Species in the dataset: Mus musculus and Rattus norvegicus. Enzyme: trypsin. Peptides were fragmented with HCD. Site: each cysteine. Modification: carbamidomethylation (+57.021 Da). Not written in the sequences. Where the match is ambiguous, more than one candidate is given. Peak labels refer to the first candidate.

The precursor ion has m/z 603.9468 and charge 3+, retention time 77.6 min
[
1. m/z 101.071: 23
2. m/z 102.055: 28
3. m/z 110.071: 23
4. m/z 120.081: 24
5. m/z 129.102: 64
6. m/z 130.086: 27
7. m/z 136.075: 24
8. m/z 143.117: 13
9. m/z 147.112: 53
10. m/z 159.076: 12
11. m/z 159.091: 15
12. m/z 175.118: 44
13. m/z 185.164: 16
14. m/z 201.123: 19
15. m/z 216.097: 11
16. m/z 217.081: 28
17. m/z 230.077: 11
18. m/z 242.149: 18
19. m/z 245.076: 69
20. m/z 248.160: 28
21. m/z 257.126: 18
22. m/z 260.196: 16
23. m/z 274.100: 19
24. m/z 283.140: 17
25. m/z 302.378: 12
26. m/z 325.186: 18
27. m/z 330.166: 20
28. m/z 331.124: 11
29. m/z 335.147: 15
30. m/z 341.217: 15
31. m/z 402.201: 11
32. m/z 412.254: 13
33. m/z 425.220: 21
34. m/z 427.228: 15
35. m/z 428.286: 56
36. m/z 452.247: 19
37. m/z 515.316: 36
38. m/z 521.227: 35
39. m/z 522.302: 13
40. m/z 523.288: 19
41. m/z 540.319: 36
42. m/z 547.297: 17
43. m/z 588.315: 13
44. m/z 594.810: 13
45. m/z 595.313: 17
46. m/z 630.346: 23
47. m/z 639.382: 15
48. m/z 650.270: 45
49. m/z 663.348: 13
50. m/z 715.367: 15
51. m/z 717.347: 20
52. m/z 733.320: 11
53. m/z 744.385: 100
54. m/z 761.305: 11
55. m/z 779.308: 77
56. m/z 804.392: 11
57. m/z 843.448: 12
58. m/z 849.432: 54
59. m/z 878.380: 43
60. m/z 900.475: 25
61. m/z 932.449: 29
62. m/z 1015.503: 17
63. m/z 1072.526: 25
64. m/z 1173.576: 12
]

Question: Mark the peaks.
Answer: 175.118: y1, 335.147: y2, 521.227: y3, 650.270: y4, 779.308: y5, 878.380: y6, 588.315: b5, 804.392: b7, 932.449: b8, 761.305: y5-H2O, 101.071: imm(Q), 102.055: imm(E), 159.091: imm(W)

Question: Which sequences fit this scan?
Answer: KLQSMESQVEEWCR
Probability: 0.99